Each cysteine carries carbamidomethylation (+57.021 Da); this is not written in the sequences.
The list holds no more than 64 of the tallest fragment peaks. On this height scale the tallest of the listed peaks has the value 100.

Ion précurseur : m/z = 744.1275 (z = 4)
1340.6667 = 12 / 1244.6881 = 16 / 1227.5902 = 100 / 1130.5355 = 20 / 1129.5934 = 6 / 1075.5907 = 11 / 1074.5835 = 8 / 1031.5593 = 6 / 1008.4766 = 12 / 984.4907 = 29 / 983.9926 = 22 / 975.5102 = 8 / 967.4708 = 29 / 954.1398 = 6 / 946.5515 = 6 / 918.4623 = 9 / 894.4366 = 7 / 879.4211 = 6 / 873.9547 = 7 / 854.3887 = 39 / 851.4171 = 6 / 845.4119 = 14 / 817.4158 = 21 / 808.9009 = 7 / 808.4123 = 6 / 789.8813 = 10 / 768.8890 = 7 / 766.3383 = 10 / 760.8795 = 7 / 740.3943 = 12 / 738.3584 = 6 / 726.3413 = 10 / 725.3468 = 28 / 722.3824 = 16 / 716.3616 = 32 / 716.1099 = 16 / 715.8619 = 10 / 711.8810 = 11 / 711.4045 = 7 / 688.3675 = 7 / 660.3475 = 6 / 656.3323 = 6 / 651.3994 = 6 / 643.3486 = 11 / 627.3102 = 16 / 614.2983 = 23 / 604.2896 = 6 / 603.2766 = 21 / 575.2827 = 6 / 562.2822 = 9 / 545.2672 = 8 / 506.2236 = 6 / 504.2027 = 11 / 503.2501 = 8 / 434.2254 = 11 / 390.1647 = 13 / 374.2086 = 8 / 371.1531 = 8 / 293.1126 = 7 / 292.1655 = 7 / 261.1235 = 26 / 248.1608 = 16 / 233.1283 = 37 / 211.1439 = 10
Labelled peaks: 211.14 -> b(2); 233.13 -> PY-CO internal; 248.16 -> y(2); 261.12 -> PY internal; 292.17 -> YK internal; 293.11 -> YE internal; 371.15 -> PGTD internal; 374.21 -> b(3); 390.16 -> PYE internal; 434.23 -> y(4); 503.25 -> b(4); 506.22 -> YENV internal; 562.28 -> y(5); 603.28 -> PYENV internal; 614.30 -> y(10)^2; 627.31 -> PGTDQK internal; 656.33 -> y(17)^3; 688.37 -> a(6); 715.86 -> y(24)^4; 716.11 -> y(24)^4+i; 716.36 -> b(6); 725.35 -> y(6); 766.34 -> PYENVY internal; 808.41 -> b(14)-H2O^2; 808.90 -> b(14)-NH3^2; 817.42 -> b(14)^2; 854.39 -> y(7); 873.95 -> b(15)^2; 879.42 -> b(7); 954.14 -> y(24)^3; 967.47 -> y(8); 983.99 -> y(17)^2; 984.49 -> y(17)^2+i; 1130.54 -> y(9); 1227.59 -> y(10); 1340.67 -> y(11)
Possible identities:
  IPYENVYKPGTDQKLPYIEYQGETK: 99%
Chemical formula: C137H205N31O43
Mass error: +0.0 ppm
Backbone bonds with an ion: 16 of 24
Order not fixed by the main ion series: N5-V6, P9-K14, G22-E23, T24-K25

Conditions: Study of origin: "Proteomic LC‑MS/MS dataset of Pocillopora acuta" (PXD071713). Sample: Pocillopora acuta. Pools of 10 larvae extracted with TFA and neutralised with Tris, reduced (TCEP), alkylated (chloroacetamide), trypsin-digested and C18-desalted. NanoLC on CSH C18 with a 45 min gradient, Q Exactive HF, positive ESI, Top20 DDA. Recorded for this sample: material: whole larvae (pool of 10); time: stage 4 settler. Digest: trypsin. The instrument in this experiment was Q Exactive HF; ions were fragmented by HCD.